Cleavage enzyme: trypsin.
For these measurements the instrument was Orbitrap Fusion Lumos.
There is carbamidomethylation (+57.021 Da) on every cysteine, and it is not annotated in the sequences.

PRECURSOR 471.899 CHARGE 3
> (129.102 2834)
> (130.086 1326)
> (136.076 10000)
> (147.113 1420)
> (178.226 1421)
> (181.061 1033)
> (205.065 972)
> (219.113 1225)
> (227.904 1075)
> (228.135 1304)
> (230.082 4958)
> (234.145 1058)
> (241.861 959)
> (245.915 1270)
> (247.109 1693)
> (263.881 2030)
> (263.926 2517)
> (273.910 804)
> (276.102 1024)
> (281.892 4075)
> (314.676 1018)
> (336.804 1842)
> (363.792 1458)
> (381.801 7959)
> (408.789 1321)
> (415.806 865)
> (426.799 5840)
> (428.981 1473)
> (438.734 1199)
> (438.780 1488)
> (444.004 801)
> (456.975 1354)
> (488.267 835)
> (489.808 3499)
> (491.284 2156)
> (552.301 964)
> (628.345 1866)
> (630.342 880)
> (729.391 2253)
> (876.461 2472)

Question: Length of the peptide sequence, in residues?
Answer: Peptide length = 13 residues.

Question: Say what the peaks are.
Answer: 147.113 y1, 234.145 y2, 491.284 y5, 628.345 y6, 314.676 y6^2, 729.391 y7, 876.461 y8, 438.734 y8^2, 488.267 y9^2, 552.301 y11^2, 129.102 y1-H2O, 130.086 y1-NH3, 247.109 b2-CH4SO, 228.135 int GAV, 276.102 int M[+15.9949]GA, 136.076 immonium Y

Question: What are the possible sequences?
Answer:
  YM[+15.9949]GAVFTHGSISK, firm, 99%

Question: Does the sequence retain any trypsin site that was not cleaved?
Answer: The peptide contains none.

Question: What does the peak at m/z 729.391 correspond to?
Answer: The peak at m/z 729.391 is the ion y7, which here means the last 7 residues (THGSISK), charge 1+.